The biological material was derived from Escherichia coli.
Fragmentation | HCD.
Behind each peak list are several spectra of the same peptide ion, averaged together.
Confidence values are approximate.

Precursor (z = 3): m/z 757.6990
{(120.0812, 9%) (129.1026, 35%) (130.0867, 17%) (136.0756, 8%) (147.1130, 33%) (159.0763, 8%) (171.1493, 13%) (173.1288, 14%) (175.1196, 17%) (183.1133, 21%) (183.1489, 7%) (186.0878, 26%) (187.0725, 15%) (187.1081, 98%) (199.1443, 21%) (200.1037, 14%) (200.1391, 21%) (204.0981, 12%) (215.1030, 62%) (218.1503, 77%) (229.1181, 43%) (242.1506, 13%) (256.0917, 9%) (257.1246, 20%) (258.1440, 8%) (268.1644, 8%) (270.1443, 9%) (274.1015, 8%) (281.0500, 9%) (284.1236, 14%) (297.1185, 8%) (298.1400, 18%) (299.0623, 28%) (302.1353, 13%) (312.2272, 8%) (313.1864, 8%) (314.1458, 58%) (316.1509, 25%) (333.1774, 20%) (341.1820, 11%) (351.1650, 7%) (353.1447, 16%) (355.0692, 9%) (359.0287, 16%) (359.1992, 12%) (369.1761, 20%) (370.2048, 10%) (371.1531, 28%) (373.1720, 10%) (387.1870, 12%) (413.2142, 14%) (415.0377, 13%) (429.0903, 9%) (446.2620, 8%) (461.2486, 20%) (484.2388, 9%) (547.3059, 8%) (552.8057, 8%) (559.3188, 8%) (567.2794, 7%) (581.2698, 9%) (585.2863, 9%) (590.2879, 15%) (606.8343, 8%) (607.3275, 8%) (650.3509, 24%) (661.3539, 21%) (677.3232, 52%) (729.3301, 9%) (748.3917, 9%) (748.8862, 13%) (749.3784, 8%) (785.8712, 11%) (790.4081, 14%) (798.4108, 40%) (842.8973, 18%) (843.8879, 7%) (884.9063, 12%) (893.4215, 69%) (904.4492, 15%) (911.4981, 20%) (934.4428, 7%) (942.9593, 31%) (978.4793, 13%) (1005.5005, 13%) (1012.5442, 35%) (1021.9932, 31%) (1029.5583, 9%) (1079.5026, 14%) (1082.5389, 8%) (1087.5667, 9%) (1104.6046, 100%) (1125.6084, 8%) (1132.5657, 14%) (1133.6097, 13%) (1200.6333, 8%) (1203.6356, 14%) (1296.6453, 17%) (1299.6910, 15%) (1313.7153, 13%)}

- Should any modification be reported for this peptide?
  Yes, report a sodium ion in place of a proton on E17.

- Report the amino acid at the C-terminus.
  Arginine, i.e. R.

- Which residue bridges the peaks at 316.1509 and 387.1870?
  Measured gap 71.0361 versus residue mass 71.0371: a match to alanine (A).

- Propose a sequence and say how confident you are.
  LDSAVTNLNNTTTNLSEAQSR with a sodium ion in place of a proton (+21.982 Da); the site is not settled 99%

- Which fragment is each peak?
  175.1196: y1; 229.1181: b2; 256.0917: internal DSA-18; 258.1440: internal SAV; 274.1015: internal DSA; 298.1400: b3-18; 316.1509: b3; 359.1992: a4; 369.1761: b4-18; 373.1720: internal DSAV; 387.1870: b4; 461.2486: y4; 729.3301: y13(2+); 785.8712: y14(2+); 842.8973: y15(2+); 884.9063: y16-17(2+); 893.4215: y16(2+); 934.4428: y17-17(2+); 942.9593: y17(2+); 978.4793: y18(2+); 1021.9932: y19(2+); 1079.5026: y20(2+)